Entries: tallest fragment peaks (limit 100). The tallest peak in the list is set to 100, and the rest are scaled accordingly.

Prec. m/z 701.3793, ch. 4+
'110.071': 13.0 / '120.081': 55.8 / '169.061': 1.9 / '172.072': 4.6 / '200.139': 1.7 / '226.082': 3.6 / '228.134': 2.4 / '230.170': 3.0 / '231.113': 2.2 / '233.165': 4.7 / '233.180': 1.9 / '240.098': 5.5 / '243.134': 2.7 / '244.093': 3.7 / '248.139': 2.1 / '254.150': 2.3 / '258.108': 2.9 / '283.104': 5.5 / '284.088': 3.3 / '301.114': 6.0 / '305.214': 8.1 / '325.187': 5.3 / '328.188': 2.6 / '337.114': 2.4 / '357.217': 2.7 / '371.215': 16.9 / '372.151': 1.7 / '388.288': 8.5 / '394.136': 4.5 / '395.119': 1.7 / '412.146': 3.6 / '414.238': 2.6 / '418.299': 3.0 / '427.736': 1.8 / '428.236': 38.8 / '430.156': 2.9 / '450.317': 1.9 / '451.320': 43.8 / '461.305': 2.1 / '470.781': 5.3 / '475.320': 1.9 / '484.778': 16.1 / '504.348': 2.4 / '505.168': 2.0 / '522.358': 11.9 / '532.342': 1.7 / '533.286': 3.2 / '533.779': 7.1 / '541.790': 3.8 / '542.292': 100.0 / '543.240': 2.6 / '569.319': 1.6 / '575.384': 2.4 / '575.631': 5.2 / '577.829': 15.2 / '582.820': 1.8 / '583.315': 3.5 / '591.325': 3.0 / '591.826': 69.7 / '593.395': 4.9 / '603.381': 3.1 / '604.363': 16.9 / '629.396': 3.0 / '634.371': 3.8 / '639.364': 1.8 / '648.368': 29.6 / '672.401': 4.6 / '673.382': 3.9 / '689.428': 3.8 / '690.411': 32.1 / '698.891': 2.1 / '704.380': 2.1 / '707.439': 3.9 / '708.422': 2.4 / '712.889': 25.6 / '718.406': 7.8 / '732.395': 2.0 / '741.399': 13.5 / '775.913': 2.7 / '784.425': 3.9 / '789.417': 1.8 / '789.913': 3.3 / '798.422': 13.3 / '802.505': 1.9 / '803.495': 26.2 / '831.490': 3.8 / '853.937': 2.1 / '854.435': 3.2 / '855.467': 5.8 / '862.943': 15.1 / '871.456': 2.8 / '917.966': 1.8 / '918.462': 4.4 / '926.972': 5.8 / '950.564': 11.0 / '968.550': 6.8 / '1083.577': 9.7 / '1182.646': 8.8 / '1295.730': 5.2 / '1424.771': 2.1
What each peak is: 451.320: y1 +K(tmtpro); 522.358: y2 +A; 593.395: y3 +A; 690.411: y4 +N(-nh3); 803.495: y5 +I; 950.564: y6 +F; 418.299: b1 +(tmtpro)-L; 475.320: b2 +G; 604.363: b3 +E; 371.215: b4(2+) +H; 855.467: b5 +N; 428.236: b5(2+); 968.550: b6 +I; 484.778: b6(2+); 1083.577: b7 +D; 542.292: b7(2+); 1182.646: b8 +V; 591.826: b8(2+); 1295.730: b9 +L; 648.368: b9(2+); 1424.771: b10 +E; 712.889: b10(2+); 741.399: b11(2+) +G; 798.422: b12(2+) +N; 862.943: b13(2+) +E; 926.972: b14(2+) +Q; 504.348: y2-H2O; 575.384: y3-H2O; 672.401: y4-H2O; 673.382: y4-NH3; 533.286: b7-H2O(2+); 533.779: b7-NH3(2+); 582.820: b8-H2O(2+); 583.315: b8-NH3(2+); 639.364: b9-H2O(2+); 704.380: b10-NH3(2+); 732.395: b11-H2O(2+); 789.417: b12-H2O(2+); 789.913: b12-NH3(2+); 853.937: b13-H2O(2+); 854.435: b13-NH3(2+); 918.462: b14-NH3(2+); 169.061: int. N(-nh3)A; 172.072: int. GN; 200.139: int. NI-CO; 226.082: int. NE-H2O; 228.134: int. NI; 240.098: int. N(-nh3)AA; 243.134: int. LE; 244.093: int. NE; 258.108: int. EQ; 283.104: int. EGN-H2O; 301.114: int. EGN; 328.188: int. IDV; 372.151: int. NEQ; 430.156: int. EGNE; 110.071: imm(H); 120.081: imm(F); 305.214: tag ion
Likeliest peptide: (tmtpro)-LGEHNIDVLEGNEQFIN(-nh3)AAK(tmtpro) (confidence 75%)
Neutral mass: 2801.488 Da

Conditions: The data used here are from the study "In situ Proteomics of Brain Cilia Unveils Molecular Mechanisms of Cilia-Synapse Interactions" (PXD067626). organism=Mus musculus. Experimental condition: extract: streptavidin-enriched biotinylated proteins; fraction: fraction 5. Peptides were generated by digestion with trypsin. Acquired with HCD fragmentation.